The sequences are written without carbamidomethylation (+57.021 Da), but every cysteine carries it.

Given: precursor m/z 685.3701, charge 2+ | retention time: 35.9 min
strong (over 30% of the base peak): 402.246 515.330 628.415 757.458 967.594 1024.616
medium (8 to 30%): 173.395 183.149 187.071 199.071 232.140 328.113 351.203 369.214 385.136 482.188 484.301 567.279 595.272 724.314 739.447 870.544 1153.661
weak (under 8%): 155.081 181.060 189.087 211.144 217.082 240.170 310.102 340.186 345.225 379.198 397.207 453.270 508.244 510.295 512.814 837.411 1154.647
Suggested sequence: Q[Deamidated]SEGPIEIIGIGR
Probability correct: 0.99
Modifications: deamidation on Q1 | Chemical formula: C59H100N16O21 | Calculated mass: 1368.7249 Da | Error: +0.5 ppm | Explained intensity: 88% | Bond coverage: 10 of 12 | Source protein: ATP synthase gamma chain (atpG, A0A0D8FW94) | Protein positions: 106-118 | Residues whose order the peaks leave open: Q1-S2, G12-R13
Ions assigned:
mz,ion
757.46,y7
1024.62,y10
967.59,y9
628.42,y6
402.25,y4
515.33,y5
232.14,y2
484.30,y9^2
870.54,y8
1153.66,y11
183.15,int PI-28
595.27,b6-18
199.07,b2-18
187.07,int EG
385.14,b4-18
724.31,b7-18
328.11,b3-18
739.45,y7-18
482.19,b5-18
217.08,b2
340.19,int PIE
512.81,y10^2
345.23,y3
397.21,int EGPI
211.14,int PI
189.09,a2
453.27,int PIEI
155.08,int GP

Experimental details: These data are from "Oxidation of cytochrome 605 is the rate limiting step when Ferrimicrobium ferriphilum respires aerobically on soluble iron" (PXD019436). Derived from Ferrimicrobium acidiphilum DSM 19497. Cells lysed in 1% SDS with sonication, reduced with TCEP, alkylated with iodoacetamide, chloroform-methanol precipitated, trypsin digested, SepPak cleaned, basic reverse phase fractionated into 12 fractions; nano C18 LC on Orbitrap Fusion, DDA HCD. The sample: run type: fraction series; strain: DSM 19497; material: cells; fraction: basic reverse phase fraction 08. Cleaved with trypsin. Precursors were fragmented using HCD; instrument: Orbitrap Fusion.